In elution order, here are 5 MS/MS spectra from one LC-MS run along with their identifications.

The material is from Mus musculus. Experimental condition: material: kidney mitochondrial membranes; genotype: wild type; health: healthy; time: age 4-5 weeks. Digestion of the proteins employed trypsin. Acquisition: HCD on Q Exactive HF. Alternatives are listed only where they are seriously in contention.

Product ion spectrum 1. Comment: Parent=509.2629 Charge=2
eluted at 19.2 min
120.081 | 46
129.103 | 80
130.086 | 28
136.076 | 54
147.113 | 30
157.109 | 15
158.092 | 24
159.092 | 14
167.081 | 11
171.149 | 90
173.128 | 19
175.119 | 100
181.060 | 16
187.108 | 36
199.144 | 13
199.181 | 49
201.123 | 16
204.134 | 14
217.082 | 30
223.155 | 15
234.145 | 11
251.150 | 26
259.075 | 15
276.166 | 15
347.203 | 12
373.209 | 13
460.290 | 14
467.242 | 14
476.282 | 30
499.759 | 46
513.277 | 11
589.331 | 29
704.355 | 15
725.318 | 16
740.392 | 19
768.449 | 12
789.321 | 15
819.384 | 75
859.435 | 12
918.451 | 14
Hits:
* VVDDELATR (0.99)
Elemental formula: C42H72N12O17
Theoretical neutral mass: 1016.5138 Da
Share of listed intensity explained: 37%
Taxon: Mus musculus
Residues whose order the peaks leave open: none
Ions assigned: 157.109 [y1-H2O], 158.092 [y1-NH3], 171.149 [a2], 175.119 [y1], 199.144 [b2], 276.166 [y2], 347.203 [y3], 460.290 [y4], 589.331 [y5], 704.355 [y6], 819.384 [y7], 918.451 [y8]

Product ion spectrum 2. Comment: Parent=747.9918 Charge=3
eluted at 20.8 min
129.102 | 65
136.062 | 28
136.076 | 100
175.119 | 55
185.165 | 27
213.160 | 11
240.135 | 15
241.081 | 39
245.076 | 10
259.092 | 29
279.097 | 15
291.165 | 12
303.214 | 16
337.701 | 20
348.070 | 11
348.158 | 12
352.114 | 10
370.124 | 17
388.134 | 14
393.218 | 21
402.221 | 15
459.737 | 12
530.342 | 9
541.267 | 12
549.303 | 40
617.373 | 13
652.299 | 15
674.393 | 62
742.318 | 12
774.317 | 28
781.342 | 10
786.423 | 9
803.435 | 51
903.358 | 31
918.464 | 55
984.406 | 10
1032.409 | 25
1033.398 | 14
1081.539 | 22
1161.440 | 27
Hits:
* KEEEEEEEEYDEGSNLKR (0.99)
Elemental formula: C91H140N24O42
Theoretical neutral mass: 2240.9557 Da
Share of listed intensity explained: 74%
Taxon: Mus musculus
Residues whose order the peaks leave open: K1-E6, N15-L16
Ions assigned: 136.076 [imm Y], 175.119 [y1], 240.135 [b2-H2O], 241.081 [EE-H2O internal], 245.076 [DE internal], 259.092 [EE internal], 279.097 [YD internal], 303.214 [y2], 337.701 [y6++], 370.124 [EEE-H2O internal], 388.134 [EEE internal], 393.218 [y7-H2O++], 402.221 [y7++], 459.737 [y8++], 530.342 [y4], 541.267 [y9++], 617.373 [y5], 674.393 [y6], 742.318 [parent-NH3+++], 774.317 [b6], 803.435 [y7], 903.358 [b7], 918.464 [y8], 984.406 [y16-NH3++], 1032.409 [b8], 1081.539 [y9], 1161.440 [b9]

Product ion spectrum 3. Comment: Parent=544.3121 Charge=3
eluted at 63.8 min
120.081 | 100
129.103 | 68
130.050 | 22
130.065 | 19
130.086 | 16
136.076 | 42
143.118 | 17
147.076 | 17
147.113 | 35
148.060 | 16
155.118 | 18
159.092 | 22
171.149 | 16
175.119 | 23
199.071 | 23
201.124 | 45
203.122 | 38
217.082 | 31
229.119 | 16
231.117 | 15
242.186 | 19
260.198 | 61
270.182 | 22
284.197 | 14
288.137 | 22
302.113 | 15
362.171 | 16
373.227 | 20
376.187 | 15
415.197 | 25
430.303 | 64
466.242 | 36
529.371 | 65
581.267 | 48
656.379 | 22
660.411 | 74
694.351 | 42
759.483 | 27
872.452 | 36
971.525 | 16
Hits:
* KLWDISEVMVGILK (0.99)
Elemental formula: C76H127N17O20S
Theoretical neutral mass: 1629.9164 Da
Share of listed intensity explained: 48%
Taxon: Mus musculus
Residues whose order the peaks leave open: K1-L2, W3-I5, S6-E7, G11-I12
Ions assigned: 129.103 [y1-H2O], 130.086 [y1-NH3], 147.113 [y1], 159.092 [imm W], 242.186 [b2], 260.198 [y2], 270.182 [VGI internal], 284.197 [GIL internal], 288.137 [MVG internal], 415.197 [LWD internal], 430.303 [y4], 529.371 [y5], 656.379 [b5], 660.411 [y6], 759.483 [y7], 872.452 [b7], 971.525 [b8]

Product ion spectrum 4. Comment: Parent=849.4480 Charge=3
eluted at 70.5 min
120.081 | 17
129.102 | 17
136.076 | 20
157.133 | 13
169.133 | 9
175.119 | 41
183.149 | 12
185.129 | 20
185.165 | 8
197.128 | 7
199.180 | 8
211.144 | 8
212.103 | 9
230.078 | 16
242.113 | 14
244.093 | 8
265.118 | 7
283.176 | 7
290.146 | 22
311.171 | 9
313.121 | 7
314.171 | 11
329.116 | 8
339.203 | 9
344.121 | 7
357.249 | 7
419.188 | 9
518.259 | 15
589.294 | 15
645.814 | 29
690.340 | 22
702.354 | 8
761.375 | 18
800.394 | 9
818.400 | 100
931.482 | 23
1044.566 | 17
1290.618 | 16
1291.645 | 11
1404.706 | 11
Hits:
* LAEAYEQIEKDLVLLGATAVEDR (0.99)
Elemental formula: C112H184N28O39
Theoretical neutral mass: 2545.3275 Da
Share of listed intensity explained: 65%
Residues whose order the peaks leave open: L1-A2, A4-D11
Ions assigned: 136.076 [imm Y], 157.133 [a2], 175.119 [y1], 185.129 [b2], 290.146 [y2], 314.171 [b3], 419.188 [y3], 518.259 [y4], 589.294 [y5], 645.814 [b11++], 690.340 [y6], 702.354 [b12++], 761.375 [y7], 800.394 [y8-H2O], 818.400 [y8], 931.482 [y9], 1044.566 [y10], 1290.618 [b11]

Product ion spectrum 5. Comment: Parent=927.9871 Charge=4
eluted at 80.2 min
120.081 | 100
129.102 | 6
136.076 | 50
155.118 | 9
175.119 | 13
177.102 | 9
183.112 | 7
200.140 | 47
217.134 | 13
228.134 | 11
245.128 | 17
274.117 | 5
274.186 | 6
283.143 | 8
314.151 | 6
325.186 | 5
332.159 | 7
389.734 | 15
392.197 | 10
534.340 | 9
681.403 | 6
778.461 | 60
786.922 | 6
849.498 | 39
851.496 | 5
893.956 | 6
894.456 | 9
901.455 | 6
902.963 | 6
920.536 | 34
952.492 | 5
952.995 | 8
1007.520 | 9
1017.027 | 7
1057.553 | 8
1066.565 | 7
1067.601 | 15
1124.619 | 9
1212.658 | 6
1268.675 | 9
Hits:
* NLPFSVENKWRLLAMMTVYFGSGFAAPFFIVR (0.90)
Elemental formula: C178H262N42O41S2
Theoretical neutral mass: 3707.9149 Da
Share of listed intensity explained: 81%
Taxon: Mus musculus
Residues whose order the peaks leave open: N1-L2, F4-F20, G21-S22, F29-I30
Ions assigned: 120.081 [imm F], 136.076 [imm Y], 175.119 [y1], 200.140 [a2], 217.134 [PF-CO internal], 228.134 [b2], 245.128 [PF internal], 274.186 [y2], 314.151 [PFS-H2O internal], 325.186 [b3], 332.159 [PFS internal], 389.734 [y6++], 392.197 [PFF internal], 534.340 [y4], 681.403 [y5], 778.461 [y6], 849.498 [y7], 920.536 [y8], 1007.520 [b17-H2O++], 1057.553 [b18-NH3++], 1067.601 [y9], 1124.619 [y10], 1268.675 [y12]